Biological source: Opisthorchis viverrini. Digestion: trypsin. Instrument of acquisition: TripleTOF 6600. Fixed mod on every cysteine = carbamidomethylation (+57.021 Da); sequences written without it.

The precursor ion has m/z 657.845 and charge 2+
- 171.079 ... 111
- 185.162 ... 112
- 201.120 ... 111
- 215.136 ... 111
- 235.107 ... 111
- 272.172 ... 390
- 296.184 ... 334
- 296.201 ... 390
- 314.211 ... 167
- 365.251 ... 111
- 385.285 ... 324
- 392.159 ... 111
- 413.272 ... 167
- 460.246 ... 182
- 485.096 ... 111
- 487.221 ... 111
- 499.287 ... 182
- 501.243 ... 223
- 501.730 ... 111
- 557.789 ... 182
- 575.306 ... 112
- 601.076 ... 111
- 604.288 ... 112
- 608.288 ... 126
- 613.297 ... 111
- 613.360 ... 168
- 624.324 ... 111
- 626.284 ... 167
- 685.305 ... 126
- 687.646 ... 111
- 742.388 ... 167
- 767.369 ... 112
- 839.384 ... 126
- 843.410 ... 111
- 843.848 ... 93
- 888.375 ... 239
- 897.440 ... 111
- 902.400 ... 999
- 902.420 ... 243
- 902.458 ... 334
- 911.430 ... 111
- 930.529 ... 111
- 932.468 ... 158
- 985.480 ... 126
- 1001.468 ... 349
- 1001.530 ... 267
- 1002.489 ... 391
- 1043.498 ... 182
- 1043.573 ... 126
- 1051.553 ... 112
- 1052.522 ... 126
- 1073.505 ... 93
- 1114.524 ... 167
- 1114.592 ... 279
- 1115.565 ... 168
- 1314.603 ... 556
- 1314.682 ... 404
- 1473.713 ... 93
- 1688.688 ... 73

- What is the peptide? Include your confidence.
  VTLVCENNLPR
Estimated probability: 99%

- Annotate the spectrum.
  272.172 y2+, 499.287 y4+, 613.360 y5+, 742.388 y6+, 902.420 y7+, 1001.468 y8+, 501.243 y8++, 1114.592 y9+, 557.789 y9++, 608.288 y10++, 201.120 b2+, 314.211 b3+, 413.272 b4+, 1043.498 b9+, 296.201 b3-H2O+, 385.285 a4+, 1314.682 precursor+

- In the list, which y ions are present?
  y2, y4, y5, y6, y7, y8, y9 and y10.

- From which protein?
  Gelsolin-like domain-containing protein (T265_06747, A0A074ZJD6), residues 280 to 290; it is shared, with other genes numbering 1.

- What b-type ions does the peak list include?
  b2, b3, b4 and b9.

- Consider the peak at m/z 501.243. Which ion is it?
  At m/z 501.243: y8++, corresponding to the last 8 residues (VCENNLPR), charge 2+.